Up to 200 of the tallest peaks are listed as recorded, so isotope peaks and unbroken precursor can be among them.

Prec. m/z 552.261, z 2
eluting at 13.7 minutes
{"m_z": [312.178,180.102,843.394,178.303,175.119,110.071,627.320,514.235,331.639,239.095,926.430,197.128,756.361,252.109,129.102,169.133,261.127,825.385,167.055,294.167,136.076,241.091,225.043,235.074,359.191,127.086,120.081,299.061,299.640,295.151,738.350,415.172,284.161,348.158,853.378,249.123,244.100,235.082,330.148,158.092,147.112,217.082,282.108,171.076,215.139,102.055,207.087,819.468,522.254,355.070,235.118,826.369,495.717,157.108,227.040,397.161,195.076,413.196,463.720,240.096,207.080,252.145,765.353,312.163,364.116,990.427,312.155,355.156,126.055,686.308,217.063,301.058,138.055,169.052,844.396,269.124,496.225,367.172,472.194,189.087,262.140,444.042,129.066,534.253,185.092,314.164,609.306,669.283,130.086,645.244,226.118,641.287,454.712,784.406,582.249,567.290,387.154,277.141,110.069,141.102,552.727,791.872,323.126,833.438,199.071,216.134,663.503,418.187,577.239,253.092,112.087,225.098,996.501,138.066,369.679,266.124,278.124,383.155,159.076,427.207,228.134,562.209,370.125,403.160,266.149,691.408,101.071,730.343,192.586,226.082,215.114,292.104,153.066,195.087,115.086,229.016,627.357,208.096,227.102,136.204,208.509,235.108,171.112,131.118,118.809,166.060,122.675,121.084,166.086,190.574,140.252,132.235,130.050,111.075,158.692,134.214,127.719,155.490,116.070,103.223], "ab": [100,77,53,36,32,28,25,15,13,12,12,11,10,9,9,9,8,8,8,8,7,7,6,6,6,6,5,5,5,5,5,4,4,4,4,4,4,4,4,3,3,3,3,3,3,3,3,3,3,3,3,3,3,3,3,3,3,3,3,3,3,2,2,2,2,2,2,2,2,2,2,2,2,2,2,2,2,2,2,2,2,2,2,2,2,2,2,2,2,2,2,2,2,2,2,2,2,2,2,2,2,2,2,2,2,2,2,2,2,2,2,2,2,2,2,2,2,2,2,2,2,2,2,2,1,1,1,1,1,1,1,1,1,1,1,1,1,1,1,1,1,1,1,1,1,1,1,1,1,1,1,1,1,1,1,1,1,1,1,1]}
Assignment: LM[Oxidation]SELSDHR [0.99]
PTMs: oxidation on M2
Chemical formula: C44H74N14O17S
Bonds covered: 8 of 8
Protein match: Tyrosinase copper-binding domain-containing protein (O3P69_015327, A0AAW0T520)
Position in protein: 72-80
Order not fixed by the main ion series: none
Peak labels: {"175.12": "y1", "312.18": "y2", "427.21": "y3", "514.24": "y4", "627.32": "y5", "314.16": "y5(2+)", "756.36": "y6", "843.39": "y7", "990.43": "y8", "495.72": "y8(2+)", "261.13": "b2", "348.16": "b3", "157.11": "y1-18", "158.09": "y1-17", "294.17": "y2-18", "295.15": "y2-17", "496.23": "y4-18", "609.31": "y5-18", "738.35": "y6-18", "369.68": "y6-18(2+)", "825.39": "y7-18", "826.37": "y7-17", "413.20": "y7-18(2+)", "926.43": "y8-64", "463.72": "y8-64(2+)", "197.13": "b2-64", "284.16": "b3-64", "330.15": "b3-18", "189.09": "internal-SE-28", "199.07": "internal-SE-18", "207.08": "internal-M[Oxidation]S-28", "217.06": "internal-M[Oxidation]S-18", "217.08": "internal-SE", "225.10": "internal-DH-28", "235.07": "internal-M[Oxidation]S", "253.09": "internal-DH", "364.12": "internal-M[Oxidation]SE", "102.06": "imm(E)", "110.07": "imm(H)", "112.09": "imm(R-17)", "111.08": "imm(H) M+1", "844.40": "y7 M+1"}

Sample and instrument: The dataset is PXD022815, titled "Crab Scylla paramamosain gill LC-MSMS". Sample species: Scylla paramamosain. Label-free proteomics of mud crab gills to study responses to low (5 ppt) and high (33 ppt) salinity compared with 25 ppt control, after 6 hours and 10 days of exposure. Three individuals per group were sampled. The protease here was trypsin. Instrument and fragmentation method: Orbitrap Fusion Lumos, HCD.